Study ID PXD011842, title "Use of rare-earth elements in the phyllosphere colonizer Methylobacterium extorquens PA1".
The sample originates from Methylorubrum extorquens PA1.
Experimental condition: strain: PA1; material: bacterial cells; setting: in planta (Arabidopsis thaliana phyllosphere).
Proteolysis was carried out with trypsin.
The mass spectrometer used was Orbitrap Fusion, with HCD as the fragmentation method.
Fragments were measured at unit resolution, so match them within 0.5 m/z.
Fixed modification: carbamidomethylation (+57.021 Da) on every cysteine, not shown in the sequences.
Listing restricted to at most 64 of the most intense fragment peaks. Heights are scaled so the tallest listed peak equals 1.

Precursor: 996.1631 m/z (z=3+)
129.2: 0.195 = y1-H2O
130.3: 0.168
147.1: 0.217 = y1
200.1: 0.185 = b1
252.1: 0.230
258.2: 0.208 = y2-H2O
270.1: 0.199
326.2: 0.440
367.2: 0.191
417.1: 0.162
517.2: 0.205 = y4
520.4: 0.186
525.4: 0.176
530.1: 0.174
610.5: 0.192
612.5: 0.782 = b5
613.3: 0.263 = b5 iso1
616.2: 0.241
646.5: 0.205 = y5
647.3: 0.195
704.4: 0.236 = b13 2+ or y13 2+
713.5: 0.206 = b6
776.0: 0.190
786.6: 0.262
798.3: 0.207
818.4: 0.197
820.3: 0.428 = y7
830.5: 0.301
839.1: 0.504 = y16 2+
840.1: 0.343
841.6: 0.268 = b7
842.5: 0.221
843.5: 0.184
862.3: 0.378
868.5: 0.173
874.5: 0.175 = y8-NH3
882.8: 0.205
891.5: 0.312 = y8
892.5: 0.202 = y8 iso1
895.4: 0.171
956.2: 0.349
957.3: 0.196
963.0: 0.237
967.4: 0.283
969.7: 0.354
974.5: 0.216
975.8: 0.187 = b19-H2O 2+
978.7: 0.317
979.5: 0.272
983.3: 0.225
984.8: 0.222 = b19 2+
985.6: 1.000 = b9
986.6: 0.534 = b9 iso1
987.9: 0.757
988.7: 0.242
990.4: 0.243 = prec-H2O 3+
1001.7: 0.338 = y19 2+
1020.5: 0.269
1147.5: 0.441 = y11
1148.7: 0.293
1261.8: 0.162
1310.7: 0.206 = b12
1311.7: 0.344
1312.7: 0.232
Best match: (carb)-RVEAITQGSPLDPATM(ox)IGAQASSEQLEK
ID confidence: 70%